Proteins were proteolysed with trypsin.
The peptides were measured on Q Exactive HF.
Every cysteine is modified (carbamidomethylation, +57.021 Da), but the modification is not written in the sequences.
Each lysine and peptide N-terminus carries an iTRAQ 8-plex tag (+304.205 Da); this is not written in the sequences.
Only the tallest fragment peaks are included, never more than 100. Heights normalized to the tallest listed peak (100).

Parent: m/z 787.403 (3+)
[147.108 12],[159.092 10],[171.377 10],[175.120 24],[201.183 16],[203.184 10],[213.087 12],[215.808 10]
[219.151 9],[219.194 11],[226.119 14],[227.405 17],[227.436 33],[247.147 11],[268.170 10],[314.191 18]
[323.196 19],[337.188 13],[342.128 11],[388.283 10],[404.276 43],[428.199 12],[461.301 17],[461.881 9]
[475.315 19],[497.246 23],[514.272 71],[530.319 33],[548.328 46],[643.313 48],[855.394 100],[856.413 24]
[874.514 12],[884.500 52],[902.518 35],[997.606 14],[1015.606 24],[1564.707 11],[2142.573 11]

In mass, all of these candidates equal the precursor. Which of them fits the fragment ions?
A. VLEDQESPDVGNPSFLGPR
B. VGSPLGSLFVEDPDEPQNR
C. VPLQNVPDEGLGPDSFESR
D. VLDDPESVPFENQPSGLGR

Choose B, VGSPLGSLFVEDPDEPQNR. Number of matched b and y ions: 2 for A, 10 for B, 2 for C and 2 for D.

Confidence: 99%
Fragment matches:
y1: 175.120
int(DP): 213.087
int(PQ): 226.119
int(EDP): 342.128
b1: 404.276
y7++: 428.199
b2: 461.301
y4-NH3: 497.246
y4: 514.272
b3-H2O: 530.319
b3: 548.328
y5: 643.313
y7: 855.394
b7-H2O: 884.500
b7: 902.518
b8-H2O: 997.606
b8: 1015.606